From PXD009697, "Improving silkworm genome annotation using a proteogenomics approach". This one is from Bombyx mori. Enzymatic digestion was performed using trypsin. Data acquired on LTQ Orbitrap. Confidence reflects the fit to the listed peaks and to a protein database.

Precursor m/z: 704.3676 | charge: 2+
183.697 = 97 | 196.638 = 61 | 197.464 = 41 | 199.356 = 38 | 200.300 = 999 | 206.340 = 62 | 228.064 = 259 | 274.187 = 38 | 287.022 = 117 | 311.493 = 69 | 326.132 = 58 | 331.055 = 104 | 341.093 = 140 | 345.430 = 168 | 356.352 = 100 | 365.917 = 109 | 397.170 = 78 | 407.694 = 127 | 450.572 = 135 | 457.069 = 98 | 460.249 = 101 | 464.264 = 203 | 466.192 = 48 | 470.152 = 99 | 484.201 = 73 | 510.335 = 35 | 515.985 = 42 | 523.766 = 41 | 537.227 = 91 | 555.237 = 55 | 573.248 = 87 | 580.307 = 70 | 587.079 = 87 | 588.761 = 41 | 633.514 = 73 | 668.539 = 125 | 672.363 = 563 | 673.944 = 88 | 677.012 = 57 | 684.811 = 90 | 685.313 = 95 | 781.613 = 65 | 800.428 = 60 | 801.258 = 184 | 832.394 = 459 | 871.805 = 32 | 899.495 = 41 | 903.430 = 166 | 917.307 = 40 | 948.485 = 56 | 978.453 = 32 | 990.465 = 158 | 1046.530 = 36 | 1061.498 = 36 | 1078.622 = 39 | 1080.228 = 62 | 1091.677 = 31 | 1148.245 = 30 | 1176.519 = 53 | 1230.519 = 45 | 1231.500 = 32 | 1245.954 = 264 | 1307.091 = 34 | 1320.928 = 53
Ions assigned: 460.249 y4; 523.766 y9^2+; 580.307 y10^2+; 800.428 y7; 899.495 y8; 948.485 b8; 1046.530 y9
Peptide candidates:
#1 TFIM(ox)VKPDGVQ(deam)R [60%]
#2 anything else [40%]